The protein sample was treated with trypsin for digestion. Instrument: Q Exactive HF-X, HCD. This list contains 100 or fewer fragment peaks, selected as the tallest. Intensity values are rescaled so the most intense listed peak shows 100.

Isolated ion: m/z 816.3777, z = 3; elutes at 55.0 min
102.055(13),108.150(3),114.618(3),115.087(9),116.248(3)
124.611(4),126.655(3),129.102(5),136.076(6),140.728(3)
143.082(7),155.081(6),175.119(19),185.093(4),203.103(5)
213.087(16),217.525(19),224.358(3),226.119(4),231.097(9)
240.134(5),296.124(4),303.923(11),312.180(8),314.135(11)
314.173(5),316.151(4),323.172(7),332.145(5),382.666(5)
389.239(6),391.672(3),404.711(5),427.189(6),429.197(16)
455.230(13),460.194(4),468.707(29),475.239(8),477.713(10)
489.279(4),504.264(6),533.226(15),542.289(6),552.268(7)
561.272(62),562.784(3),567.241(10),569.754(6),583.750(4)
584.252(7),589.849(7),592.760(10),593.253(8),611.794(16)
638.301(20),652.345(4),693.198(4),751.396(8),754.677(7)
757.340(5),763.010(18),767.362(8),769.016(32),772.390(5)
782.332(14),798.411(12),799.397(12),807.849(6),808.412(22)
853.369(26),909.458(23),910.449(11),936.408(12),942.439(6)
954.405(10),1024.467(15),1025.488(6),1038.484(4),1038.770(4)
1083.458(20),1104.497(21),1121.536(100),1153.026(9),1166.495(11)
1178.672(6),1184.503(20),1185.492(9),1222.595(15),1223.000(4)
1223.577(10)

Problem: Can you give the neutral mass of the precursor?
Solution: 2446.111 Da. Working: subtract the proton mass 1.00728 from the m/z, then multiply by 3.

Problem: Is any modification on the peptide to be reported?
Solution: Negative.

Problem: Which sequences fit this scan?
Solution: AAPPQEDSQATETPDTGLYYHR
ID confidence: 99%

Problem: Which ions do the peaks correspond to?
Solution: 175.119 is y1 +R | 312.180 is y2 +H | 475.239 is y3 +Y | 638.301 is y4 +Y | 751.396 is y5 +L | 808.412 is y6 +G | 404.711 is y6 2+ | 909.458 is y7 +T | 455.230 is y7 2+ | 1024.467 is y8 +D | 1121.536 is y9 +P | 561.272 is y9 2+ | 1222.595 is y10 +T | 611.794 is y10 2+ | 1104.497 is y19 2+ | 1153.026 is y20 2+ +P | 769.016 is y20 3+ | 143.082 is b2 +AA | 240.134 is b3 +P | 552.268 is y9-H2O 2+ | 115.087 is a2 | 296.124 is int. TPD-H2O | 314.135 is int. TPD | 323.172 is int. PPQ | 332.145 is int. TET | 429.197 is int. TETP | 567.241 is int. PPQED | 102.055 is imm. E | 136.076 is imm. Y